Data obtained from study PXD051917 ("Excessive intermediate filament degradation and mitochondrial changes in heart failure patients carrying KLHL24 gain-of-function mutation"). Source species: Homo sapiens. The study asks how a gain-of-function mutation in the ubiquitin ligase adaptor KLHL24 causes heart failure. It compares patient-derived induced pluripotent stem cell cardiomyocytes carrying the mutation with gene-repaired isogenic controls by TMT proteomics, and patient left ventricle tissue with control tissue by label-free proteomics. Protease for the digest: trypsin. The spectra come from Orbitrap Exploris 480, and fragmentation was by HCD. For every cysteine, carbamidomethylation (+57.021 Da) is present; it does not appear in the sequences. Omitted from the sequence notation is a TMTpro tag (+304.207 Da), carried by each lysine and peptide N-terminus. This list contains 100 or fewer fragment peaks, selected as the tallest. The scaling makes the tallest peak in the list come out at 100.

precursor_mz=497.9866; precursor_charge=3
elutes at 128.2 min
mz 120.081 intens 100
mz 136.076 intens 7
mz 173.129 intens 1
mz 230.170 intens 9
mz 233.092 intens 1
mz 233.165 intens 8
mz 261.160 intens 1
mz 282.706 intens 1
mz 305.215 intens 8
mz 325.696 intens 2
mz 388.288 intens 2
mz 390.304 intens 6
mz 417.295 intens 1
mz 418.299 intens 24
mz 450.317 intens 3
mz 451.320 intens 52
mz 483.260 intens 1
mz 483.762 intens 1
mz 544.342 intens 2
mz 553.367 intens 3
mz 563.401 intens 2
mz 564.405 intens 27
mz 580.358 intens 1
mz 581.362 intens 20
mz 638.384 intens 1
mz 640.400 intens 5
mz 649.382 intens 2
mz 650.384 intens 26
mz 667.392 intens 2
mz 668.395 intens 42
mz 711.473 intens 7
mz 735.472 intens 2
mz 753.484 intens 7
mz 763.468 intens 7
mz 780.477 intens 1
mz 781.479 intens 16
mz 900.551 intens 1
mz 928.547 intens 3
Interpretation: LYSLFLK
Confidence in the match: 90%
Next best: LYSIFIK (prob. 10%)
Chemical formula: C61[13C]14H120N10[15N]4O16
Precursor error: +1.5 ppm
Matched intensity: 92%
Bonds covered: 6 of 6
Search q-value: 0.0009
Residues whose order the peaks leave open: none
Fragment ions, taking the likeliest candidate: 120.081 immonium F | 136.076 immonium Y | 233.165 internal LF-CO | 261.160 internal LF | 282.706 y2++ | 305.215 whole tag | 390.304 a1 | 418.299 b1 | 451.320 y1 | 553.367 a2 | 564.405 y2 | 581.362 b2 | 640.400 a3 | 650.384 b3-H2O | 668.395 b3 | 711.473 y3 | 753.484 a4 | 763.468 b4-H2O | 781.479 b4 | 900.551 a5 | 928.547 b5